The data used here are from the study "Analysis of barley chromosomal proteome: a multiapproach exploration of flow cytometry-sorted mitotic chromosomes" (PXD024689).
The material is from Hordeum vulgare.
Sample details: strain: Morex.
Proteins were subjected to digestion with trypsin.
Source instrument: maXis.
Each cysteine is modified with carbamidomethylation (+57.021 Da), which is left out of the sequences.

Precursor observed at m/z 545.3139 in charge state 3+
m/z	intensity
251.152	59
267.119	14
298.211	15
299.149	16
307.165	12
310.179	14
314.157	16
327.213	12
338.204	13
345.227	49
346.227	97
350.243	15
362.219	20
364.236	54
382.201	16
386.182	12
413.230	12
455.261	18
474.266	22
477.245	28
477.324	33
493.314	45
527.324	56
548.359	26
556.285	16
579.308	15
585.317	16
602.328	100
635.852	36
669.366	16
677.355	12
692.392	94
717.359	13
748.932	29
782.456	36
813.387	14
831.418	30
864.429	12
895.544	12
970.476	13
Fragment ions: 345.227: y3, 474.266: y4, 602.328: y5, 717.359: y6, 579.308: y10^2, 635.852: y11^2, 692.392: y12^2, 748.932: y13^2, 251.152: b2, 364.236: b3, 477.324: b4, 548.359: b5, 327.213: y3-H2O, 813.387: y7-H2O, 970.476: y8-NH3, 346.227: b3-H2O, 386.182: int RND
Top hit: HLLLAVRNDQELGR [secure, 99%]
Modified residues: none
Chemical formula: C70H120N24O21
Mass error: +8.5 ppm
Share of listed intensity explained: 60%
Bonds covered: 9 of 13
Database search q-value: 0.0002
Measured neutral mass: 1632.920 Da